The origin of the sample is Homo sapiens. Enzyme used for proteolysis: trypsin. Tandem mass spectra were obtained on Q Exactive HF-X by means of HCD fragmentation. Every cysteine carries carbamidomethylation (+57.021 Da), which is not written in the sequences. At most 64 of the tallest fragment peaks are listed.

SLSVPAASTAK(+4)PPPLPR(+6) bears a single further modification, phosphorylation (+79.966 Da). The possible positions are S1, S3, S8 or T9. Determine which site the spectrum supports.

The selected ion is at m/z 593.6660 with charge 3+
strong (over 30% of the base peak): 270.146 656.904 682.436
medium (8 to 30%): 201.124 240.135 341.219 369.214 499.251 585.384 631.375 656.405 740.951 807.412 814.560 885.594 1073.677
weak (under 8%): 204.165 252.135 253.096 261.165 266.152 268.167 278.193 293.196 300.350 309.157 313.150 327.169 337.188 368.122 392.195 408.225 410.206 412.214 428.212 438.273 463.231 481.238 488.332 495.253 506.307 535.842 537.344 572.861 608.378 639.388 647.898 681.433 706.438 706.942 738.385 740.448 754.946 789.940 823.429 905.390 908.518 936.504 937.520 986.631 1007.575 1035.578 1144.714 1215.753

Judged by b_2 at 201.124 and y_15(2+) at 789.940, the fit is to S3 and not to S1. Supporting ion data: y_12(2+) at 608.378, y_13(2+) at 656.904 and y_10 at 1073.677. Fit: S3, not S8. S3 fits y_12(2+) at 608.378, y_13(2+) at 656.904 and y_10 at 1073.677; the alternative, T9, fails to. The location is S3: SLS(ph)VPAASTAK(+4)PPPLPR(+6).

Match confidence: high
Marked peaks:
b_2	201.12
internal AK(+4)	204.17
internal PAA	240.14
y_2-17	261.17
internal VPA	268.17
b_3-98	270.15
y_2	278.19
y_5(2+)	293.20
internal PAAS	327.17
b_3	368.12
b_4-98	369.21
internal PAAST	428.21
y_4	488.33
internal PAASTA	499.25
y_10(2+)	537.34
y_11(2+)	572.86
y_5	585.38
y_12(2+)	608.38
y_13-18(2+)	647.90
y_13(2+)	656.90
y_6	682.44
y_14(2+)	706.44
y_14(2+)+i	706.94
y_15-98(2+)	740.95
y_15(2+)	789.94
y_7	814.56
y_8	885.59
y_10	1073.68
y_11	1144.71
y_12	1215.75